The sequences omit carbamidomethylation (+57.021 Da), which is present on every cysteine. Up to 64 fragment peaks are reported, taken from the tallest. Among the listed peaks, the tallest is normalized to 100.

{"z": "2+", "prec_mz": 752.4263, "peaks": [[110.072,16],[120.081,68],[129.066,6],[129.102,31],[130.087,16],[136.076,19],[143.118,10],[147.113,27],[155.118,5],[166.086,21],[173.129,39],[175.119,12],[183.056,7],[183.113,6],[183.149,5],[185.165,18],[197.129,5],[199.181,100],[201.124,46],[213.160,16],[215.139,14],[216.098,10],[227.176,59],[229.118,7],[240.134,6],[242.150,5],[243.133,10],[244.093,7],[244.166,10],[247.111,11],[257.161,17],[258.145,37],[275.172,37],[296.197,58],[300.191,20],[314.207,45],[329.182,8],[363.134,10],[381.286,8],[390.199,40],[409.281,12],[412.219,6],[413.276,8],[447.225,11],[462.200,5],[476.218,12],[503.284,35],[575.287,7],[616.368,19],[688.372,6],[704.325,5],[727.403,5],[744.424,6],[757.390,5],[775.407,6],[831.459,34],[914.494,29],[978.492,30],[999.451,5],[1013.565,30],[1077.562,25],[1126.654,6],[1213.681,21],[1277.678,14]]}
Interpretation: LLSLVM[+15.9949]SQILDQK
How sure: secure
Monoisotopic mass: 1502.8378 Da
Explained intensity: 79%
Cleavages seen: 11 of 12
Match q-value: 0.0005
Observed mass: 1502.838 Da
Fragment annotation: y1-H2O (129.10) | y1-NH3 (130.09) | y1 (147.11) | int. LS-CO (173.13) | int. LS-H2O (183.11) | int. LV-CO (185.17) | a2 (199.18) | int. LS (201.12) | int. LV (213.16) | int. SQ (216.10) | b2 (227.18) | int. LD (229.12) | int. QI (242.15) | int. DQ (244.09) | int. VM[+15.9949] (247.11) | y2-H2O (257.16) | y2-NH3 (258.15) | y2 (275.17) | b3-H2O (296.20) | int. SLV (300.19) | b3 (314.21) | int. SQI (329.18) | int. M[+15.9949]SQ (363.13) | y3 (390.20) | b4-H2O (409.28) | int. LSLV (413.28) | int. SLVM[+15.9949] (447.23) | int. VM[+15.9949]SQ (462.20) | int. M[+15.9949]SQI (476.22) | y4 (503.28) | y5 (616.37) | y6-NH3 (727.40) | y6 (744.42) | y7 (831.46) | y8-CH4SO (914.49) | y8 (978.49) | y9-CH4SO (1013.57) | y9 (1077.56) | y10-CH4SO (1126.65) | y11-CH4SO (1213.68) | y11 (1277.68)

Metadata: Species listed for the study: Spodoptera frugiperda and Trichoplusia ni. Digestion protease: trypsin. The software merged each recognised isotope cluster into one peak at charge 1.